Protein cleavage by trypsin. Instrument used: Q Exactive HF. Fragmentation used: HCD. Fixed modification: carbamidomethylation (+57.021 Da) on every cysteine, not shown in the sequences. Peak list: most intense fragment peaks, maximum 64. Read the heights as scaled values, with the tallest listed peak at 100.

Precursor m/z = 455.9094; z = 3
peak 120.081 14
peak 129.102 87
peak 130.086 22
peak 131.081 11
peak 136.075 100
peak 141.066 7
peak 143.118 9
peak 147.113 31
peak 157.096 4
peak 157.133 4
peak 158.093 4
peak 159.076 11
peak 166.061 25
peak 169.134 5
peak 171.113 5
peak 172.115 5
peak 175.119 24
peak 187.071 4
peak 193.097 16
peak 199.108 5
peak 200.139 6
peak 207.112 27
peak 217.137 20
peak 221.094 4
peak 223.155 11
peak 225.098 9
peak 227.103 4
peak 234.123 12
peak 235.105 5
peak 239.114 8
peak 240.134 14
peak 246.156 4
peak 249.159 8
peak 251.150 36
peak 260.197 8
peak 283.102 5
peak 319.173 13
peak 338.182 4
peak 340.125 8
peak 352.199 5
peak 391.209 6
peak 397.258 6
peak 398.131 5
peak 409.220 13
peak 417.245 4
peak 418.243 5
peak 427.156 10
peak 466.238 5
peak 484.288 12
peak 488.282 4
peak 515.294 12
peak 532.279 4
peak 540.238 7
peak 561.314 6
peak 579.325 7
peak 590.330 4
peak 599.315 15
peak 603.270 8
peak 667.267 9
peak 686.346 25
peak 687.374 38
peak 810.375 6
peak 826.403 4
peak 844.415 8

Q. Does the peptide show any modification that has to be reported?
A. No reportable modification.

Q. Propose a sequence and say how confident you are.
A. IHTGIGTSDSHIK
How sure: 99%

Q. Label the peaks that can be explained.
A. 129.102 y1-H2O | 251.150 b2 | 147.113 y1 | 686.346 y6 | 130.086 y1-NH3 | 599.315 y5 | 409.220 b4 | 484.288 y4 | 223.155 a2 | 427.156 int(SDSH) | 340.125 int(DSH) | 844.415 y8 | 260.197 y2 | 579.325 b6 | 397.258 y3 | 561.314 b6-H2O | 391.209 b4-H2O | 352.199 b3 | 338.182 int(SHI) | 826.403 y8-H2O

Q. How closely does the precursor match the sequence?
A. Against the calculated m/z of 455.9089, the error is +1.1 ppm.